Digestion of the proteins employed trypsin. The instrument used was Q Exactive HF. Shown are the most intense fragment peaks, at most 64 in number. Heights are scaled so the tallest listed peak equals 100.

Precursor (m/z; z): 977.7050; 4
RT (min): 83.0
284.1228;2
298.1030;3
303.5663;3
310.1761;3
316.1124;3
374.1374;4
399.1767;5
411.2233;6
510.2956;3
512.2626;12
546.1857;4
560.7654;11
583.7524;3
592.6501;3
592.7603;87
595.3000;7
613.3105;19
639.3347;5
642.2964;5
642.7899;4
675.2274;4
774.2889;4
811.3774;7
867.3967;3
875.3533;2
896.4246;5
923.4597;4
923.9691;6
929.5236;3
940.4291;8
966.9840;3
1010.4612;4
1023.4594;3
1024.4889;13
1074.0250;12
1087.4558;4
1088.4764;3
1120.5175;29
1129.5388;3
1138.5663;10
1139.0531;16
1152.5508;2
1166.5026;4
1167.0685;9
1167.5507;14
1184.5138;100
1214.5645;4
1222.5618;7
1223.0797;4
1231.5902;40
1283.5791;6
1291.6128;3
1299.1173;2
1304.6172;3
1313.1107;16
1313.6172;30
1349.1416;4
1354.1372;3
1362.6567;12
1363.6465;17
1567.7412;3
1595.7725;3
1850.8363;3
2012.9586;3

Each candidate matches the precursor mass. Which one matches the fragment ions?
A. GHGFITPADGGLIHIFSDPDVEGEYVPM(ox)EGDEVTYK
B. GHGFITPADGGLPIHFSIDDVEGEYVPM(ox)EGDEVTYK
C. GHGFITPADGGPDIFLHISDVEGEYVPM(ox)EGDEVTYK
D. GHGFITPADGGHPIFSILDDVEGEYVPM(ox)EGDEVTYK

Option C, GHGFITPADGGPDIFLHISDVEGEYVPM(ox)EGDEVTYK. Compare the matched b and y ions: 24 for A, 24 for B, 28 for C and 24 for D.

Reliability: firm, 99%
Labelled peaks:
- PAD internal, 284.1228
- EGE-H2O internal, 298.1030
- y2, 310.1761
- EGE internal, 316.1124
- PM(ox)E internal, 374.1374
- b4, 399.1767
- y3, 411.2233
- y4, 510.2956
- b5, 512.2626
- PM(ox)EGD internal, 546.1857
- y10-CH4SO 2+, 560.7654
- y10-H2O 2+, 583.7524
- y10 2+, 592.7603
- b6-H2O, 595.3000
- b6, 613.3105
- y5, 639.3347
- y11 2+, 642.2964
- PM(ox)EGDE internal, 675.2274
- y7, 811.3774
- b9, 896.4246
- b18 2+, 923.4597
- b18 2+ iso1, 923.9691
- y8, 940.4291
- b19 2+, 966.9840
- b11, 1010.4612
- y9-CH4SO, 1023.4594
- b20 2+, 1024.4889
- b21 2+, 1074.0250
- y9, 1087.4558
- y19 2+, 1088.4764
- y10-CH4SO, 1120.5175
- b22-H2O 2+, 1129.5388
- b22 2+, 1138.5663
- y10-H2O, 1166.5026
- b23 2+, 1167.0685
- y10, 1184.5138
- b13, 1222.5618
- b24 2+, 1231.5902
- y11, 1283.5791
- b25 2+, 1313.1107
- b25 2+ iso1, 1313.6172
- b26 2+, 1362.6567
- b16, 1595.7725